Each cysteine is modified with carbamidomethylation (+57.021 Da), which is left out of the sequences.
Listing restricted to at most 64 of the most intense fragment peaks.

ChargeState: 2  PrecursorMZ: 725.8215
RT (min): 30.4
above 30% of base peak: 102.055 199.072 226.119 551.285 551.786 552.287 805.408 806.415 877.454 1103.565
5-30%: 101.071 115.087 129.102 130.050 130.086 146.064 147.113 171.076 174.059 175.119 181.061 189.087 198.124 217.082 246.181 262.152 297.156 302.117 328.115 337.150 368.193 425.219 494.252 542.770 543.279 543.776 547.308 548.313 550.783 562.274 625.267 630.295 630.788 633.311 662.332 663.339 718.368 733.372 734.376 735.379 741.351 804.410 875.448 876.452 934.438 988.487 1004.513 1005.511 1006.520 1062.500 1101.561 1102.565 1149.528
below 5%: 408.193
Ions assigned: imm. E (102.055); y7 13C (806.415); y7 (805.408); imm. Q (101.071); b2 (302.117); y4 (562.274); y10 (1149.528); b1 (174.059); y2 (262.152); y8 (934.438); y11-NH3 2+ (630.788); y3 (425.219); a1 (146.064); y1 (175.119); y11-H2O 2+ (630.295); y9 (1062.500); y6 (718.368); y3-NH3 (408.193)
Peptide: [Acetyl]-MQSQESGVHYSR (probable, 90%)
Molecular formula: C59H91N19O22S | Theoretical neutral mass: 1449.6307 Da | Precursor error: -1.5 ppm | Intensity explained: 22% | Bond coverage: 10 of 11 | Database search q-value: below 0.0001 | Species: Mus musculus | Order taken from the database: G7-V8

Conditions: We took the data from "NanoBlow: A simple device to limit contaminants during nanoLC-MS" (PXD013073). Species: Mus musculus. Sample conditions: material: brain tryptic digest; dose: 100 ng peptide injected. The protease used was trypsin. MS2 spectra: HCD, acquired on Q Exactive.